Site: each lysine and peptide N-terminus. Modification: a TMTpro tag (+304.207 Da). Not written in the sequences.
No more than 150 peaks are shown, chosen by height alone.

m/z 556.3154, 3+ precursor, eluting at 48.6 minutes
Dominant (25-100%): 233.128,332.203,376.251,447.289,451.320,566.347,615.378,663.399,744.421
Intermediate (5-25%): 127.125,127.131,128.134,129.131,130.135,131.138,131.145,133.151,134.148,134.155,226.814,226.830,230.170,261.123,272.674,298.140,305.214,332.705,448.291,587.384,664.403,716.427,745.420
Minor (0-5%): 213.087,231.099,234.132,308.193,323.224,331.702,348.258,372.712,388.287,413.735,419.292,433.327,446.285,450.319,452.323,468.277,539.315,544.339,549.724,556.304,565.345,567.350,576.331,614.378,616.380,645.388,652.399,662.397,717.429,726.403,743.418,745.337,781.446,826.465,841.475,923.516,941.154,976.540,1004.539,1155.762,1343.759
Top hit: AAPAEPYPDK (0.99)
Molecular formula: C64[13C]14H121N13[15N]4O22
Calculated mass: 1665.9223 Da
Precursor error: +1.2 ppm
Share of listed intensity explained: 91%
Taxon: Bdellovibrio bacteriovorus
Observed mass: 1665.924 Da
Residues whose order the peaks leave open: none
Peak labels:
- 127.125: tag reporter
- 127.131: tag reporter
- 128.134: tag reporter
- 129.131: tag reporter
- 130.135: tag reporter
- 131.138: tag reporter
- 131.145: tag reporter
- 133.151: tag reporter
- 134.148: tag reporter
- 134.155: tag reporter
- 213.087: int(PD)
- 233.128: int(PY-28)
- 234.132: int(PY-28) 13C
- 261.123: int(PY)
- 298.140: int(PAE)
- 305.214: cleaved tag
- 332.203: y3^2
- 332.705: y3^2 13C
- 348.258: a1
- 376.251: b1
- 413.735: y4^2
- 419.292: a2
- 447.289: b2
- 448.291: b2 13C
- 451.320: y1
- 452.323: y1 13C
- 544.339: b3
- 566.347: y2
- 567.350: y2 13C
- 587.384: a4
- 615.378: b4
- 616.380: b4 13C
- 645.388: y3-18
- 663.399: y3
- 664.403: y3 13C
- 716.427: a5
- 717.429: a5 13C
- 726.403: b5-18
- 744.421: b5
- 745.420: b5 13C
- 826.465: y4
- 841.475: b6
- 923.516: y5
- 976.540: a7
- 1004.539: b7

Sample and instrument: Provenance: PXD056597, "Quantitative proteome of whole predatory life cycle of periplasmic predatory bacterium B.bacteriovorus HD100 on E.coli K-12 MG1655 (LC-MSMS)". Organism: Bdellovibrio bacteriovorus HD100. The sample: strain: HD100 and K-12 MG1655; material: cell pellet; genotype: wild type; medium: Ca/HEPES buffer. The sample was digested using trypsin. Instrument: Orbitrap Fusion Lumos.